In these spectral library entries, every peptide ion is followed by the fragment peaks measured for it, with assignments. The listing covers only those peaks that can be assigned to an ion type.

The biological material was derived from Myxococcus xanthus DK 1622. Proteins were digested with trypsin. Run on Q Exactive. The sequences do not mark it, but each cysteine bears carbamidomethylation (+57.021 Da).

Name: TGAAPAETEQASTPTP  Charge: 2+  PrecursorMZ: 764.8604
116.071 76 y1
141.103 3 internal AP-CO
159.076 17 b2
169.097 5 internal AP
199.108 100 y2-H2O
217.119 15 y2
230.114 57 b3
273.156 7 a4
283.143 3 b4-H2O
296.161 20 y3-H2O
298.140 15 internal PAE
300.157 4 internal TPT
301.151 18 b4
314.171 45 y3
359.159 3 internal TEQ
369.177 4 internal APAE
387.189 2 internal STPT
398.206 4 b5
399.188 8 internal PAET
415.220 7 y4
430.193 4 internal TEQA
469.244 3 b6
528.230 8 internal PAETE
580.275 3 b7-H2O
598.286 8 b7
656.287 13 internal PAETEQ
681.321 4 b8-H2O
699.333 5 b8
810.369 3 b9-H2O
828.370 5 b9
938.428 4 b10-H2O
956.438 7 b10
1009.464 4 b11-H2O
1027.469 9 b11
1096.480 6 b12-H2O
1197.533 6 b13-H2O
Match probability: 0.99

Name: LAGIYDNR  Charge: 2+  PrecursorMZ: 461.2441
86.097 100 imm L/I
87.056 2 imm N
112.087 3 imm R-NH3
129.066 3 internal AG
136.076 12 imm Y
143.118 11 internal GI-CO
157.134 32 a2
171.113 3 internal GI
175.119 17 y1
185.129 20 b2
242.150 12 b3
272.137 3 y2-NH3
289.162 26 y2
567.252 18 y4
737.358 22 y6
808.395 11 y7
Match probability: 0.99